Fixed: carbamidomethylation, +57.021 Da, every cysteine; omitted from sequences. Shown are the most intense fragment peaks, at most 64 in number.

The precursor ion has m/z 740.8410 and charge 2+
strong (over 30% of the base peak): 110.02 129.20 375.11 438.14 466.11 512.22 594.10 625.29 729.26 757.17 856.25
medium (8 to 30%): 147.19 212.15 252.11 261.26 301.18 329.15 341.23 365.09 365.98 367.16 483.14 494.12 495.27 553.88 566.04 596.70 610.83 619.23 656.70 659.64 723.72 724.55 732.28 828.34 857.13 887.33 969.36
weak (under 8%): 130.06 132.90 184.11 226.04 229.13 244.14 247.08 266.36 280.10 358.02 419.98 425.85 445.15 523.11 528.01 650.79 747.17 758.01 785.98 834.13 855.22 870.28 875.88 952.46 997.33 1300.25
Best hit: (-17.03)-QGCHQYVIHNNK
Confidence in the match: very strong
Precursor mass error: -0.2 ppm
Intensity explained: 73%
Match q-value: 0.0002
Observed mass: 1479.667 Da
Residues whose order the peaks leave open: Q1-G2
What each peak is: 147.19 is y1, 261.26 is y2, 375.11 is y3, 512.22 is y4, 625.29 is y5, 887.33 is y7, 656.70 is y10(2+), 329.15 is b3, 466.11 is b4, 594.10 is b5, 757.17 is b6, 856.25 is b7, 969.36 is b8, 553.88 is b9(2+), 610.83 is b10(2+), 129.20 is y1-H2O, 244.14 is y2-NH3, 358.02 is y3-NH3, 494.12 is y4-H2O, 952.46 is b8-NH3, 301.18 is a3, 438.14 is a4, 729.26 is a6, 828.34 is a7, 110.02 is imm H, 758.01 is b6 iso1, 857.13 is b7 iso1

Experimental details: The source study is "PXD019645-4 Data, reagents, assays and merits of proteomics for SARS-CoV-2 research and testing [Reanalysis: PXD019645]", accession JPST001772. Enzymatic digestion was performed using trypsin. Recorded on Orbitrap Fusion Lumos. Expect fragment mass errors of up to 0.5 m/z.